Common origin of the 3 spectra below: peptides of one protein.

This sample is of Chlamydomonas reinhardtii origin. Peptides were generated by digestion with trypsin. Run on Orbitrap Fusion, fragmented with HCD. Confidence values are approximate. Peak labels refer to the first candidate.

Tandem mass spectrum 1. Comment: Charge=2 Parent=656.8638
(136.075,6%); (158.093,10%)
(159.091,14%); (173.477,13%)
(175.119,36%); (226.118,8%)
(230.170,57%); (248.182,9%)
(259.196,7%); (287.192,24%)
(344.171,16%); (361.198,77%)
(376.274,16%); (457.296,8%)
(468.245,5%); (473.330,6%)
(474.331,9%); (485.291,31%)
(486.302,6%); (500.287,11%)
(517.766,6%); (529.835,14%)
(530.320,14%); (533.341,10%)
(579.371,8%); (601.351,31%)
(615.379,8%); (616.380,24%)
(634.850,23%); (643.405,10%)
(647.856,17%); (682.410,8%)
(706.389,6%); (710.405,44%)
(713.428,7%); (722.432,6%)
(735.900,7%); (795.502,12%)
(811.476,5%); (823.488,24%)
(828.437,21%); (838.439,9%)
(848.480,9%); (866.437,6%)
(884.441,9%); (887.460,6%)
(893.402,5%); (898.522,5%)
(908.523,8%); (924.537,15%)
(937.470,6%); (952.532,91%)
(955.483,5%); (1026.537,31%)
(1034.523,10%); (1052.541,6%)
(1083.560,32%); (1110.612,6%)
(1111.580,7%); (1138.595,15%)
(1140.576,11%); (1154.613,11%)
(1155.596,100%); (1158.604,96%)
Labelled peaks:
y1-NH3	158.093
imm(W)	159.091
y1	175.119
tag ion	230.170
a1	259.196
b1	287.192
y2-NH3	344.171
y2	361.198
a3	457.296
internal PQIE	468.245
b3	485.291
prec-H2O²⁺	647.856
a5	682.410
b5	710.405
b6	823.488
y6	828.437
a7	924.537
b7	952.532
y8	1026.537
Peptide call: (tmt)-GPTPQIEWR
Assignment confidence: firm

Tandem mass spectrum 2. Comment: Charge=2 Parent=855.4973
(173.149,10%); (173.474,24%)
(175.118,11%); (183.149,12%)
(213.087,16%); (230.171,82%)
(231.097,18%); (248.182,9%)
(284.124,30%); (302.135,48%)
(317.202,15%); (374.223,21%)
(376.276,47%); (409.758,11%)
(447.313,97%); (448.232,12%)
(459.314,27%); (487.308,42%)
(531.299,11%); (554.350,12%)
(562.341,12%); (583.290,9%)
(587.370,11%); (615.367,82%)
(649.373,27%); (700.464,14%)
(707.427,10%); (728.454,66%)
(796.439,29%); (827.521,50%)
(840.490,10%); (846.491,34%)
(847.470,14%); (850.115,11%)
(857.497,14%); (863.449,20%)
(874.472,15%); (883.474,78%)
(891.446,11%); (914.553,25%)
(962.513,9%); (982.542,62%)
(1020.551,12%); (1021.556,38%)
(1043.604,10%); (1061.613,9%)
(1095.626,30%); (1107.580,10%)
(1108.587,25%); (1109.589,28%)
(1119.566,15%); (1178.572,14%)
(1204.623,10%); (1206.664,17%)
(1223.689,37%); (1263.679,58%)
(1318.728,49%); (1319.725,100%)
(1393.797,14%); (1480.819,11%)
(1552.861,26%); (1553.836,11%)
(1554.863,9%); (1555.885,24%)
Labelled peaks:
tag ion	230.171
b1	317.202
b2	374.223
y1	376.276
y2	447.313
a3	459.314
b3	487.308
y3	562.341
a4	587.370
b4	615.367
y4	649.373
b5	728.454
y5	796.439
b6	827.521
prec-H2O²⁺	846.491
y6	883.474
b7	914.553
y7	982.542
b8-H2O	1043.604
b8	1061.613
y8	1095.626
y9-NH3	1206.664
y9	1223.689
b10	1263.679
y11	1393.797
Peptide call: (tmt)-SGIQIVSFSDAK(tmt)
Assignment confidence: firm

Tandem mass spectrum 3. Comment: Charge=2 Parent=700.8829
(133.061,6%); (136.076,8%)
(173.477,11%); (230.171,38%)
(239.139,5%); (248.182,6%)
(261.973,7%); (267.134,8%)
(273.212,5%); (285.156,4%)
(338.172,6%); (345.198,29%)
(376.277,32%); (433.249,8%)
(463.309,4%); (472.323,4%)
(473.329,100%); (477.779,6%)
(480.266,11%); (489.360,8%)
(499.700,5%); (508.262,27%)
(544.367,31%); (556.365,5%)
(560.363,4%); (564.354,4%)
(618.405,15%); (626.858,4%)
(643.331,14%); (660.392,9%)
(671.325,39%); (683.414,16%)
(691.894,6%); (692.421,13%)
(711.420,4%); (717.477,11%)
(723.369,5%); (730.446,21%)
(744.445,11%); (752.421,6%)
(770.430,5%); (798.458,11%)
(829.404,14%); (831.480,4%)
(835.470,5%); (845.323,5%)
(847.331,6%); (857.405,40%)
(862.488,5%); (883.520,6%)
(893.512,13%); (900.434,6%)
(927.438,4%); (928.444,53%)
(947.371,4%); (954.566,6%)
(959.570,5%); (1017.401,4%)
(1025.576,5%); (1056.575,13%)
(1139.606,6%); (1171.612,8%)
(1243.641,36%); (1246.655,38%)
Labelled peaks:
imm(Y)	136.076
tag ion	230.171
b1	345.198
y1	376.277
y2	473.329
a2	480.266
b2	508.262
y3	544.367
a3	643.331
b3	671.325
y4	730.446
b4	857.405
y5	893.512
b5	928.444
y6	1056.575
Peptide call: (tmt)-DYYWAPK(tmt)
Assignment confidence: firm

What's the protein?
Peptidase S8/S53 domain-containing protein (CHLRE_16g685250v5, A0A2K3CUS3).